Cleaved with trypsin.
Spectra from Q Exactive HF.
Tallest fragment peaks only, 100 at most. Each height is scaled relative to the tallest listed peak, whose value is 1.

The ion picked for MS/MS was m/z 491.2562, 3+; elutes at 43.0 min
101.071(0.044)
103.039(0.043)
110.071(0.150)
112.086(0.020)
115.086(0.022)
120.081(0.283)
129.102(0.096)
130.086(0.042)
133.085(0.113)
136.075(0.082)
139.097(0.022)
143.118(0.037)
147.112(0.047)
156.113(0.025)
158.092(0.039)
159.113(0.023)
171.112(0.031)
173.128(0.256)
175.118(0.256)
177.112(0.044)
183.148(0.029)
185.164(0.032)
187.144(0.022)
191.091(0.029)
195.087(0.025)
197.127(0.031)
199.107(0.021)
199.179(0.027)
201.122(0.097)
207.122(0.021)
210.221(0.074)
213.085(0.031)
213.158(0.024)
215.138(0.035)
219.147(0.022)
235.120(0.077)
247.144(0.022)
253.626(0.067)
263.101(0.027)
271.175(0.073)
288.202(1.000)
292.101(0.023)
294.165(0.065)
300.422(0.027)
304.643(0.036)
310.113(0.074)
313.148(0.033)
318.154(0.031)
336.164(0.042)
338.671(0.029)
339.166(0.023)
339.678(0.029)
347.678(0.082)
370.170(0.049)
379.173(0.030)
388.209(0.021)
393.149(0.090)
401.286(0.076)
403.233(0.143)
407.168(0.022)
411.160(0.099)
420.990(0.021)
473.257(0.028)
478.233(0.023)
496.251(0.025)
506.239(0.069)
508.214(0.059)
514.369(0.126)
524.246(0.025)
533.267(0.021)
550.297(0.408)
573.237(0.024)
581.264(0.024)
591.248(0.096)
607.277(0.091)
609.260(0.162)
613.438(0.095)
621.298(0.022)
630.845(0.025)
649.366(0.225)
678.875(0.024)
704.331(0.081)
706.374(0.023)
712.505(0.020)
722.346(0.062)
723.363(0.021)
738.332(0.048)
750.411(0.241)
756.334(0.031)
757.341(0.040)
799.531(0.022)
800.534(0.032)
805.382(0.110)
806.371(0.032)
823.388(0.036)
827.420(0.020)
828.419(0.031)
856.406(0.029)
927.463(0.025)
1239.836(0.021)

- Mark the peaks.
  imm H 110.071
imm R-NH3 112.086
imm F 120.081
y1-NH3 158.092
a2 171.112
internal-TV-CO 173.128
y1 175.118
internal-TI-CO 187.144
internal-HG 195.087
internal-TI-H2O 197.127
b2 199.107
internal-TV 201.122
internal-PH-CO 207.122
internal-TI 215.138
internal-VF-CO 219.147
internal-PH 235.120
internal-VF 247.144
internal-FD 263.101
y2-NH3 271.175
y2 288.202
internal-HGD 310.113
b3-H2O 318.154
b3 336.164
y3 403.233
internal-PHGD 407.168
internal-HGDT 411.160
b5 508.214
y4-NH3 533.267
y4 550.297
a6 581.264
b6-H2O 591.248
b6 609.260
internal-PHGDTI 621.298
y5 649.366
b7-H2O 704.331
b7 722.346
y6 750.411
b8-H2O 805.382
b8 823.388

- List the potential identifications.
  TPHGDTITVFDLR (0.99)
Further peaks fit a co-eluting peptide: RHPDYSVVLLLR, 3+, precursor 489.95. Ions: b2 294.165, y3 401.286, y4 514.369, y5 613.438, y6 712.505, b6 756.334, y7 799.531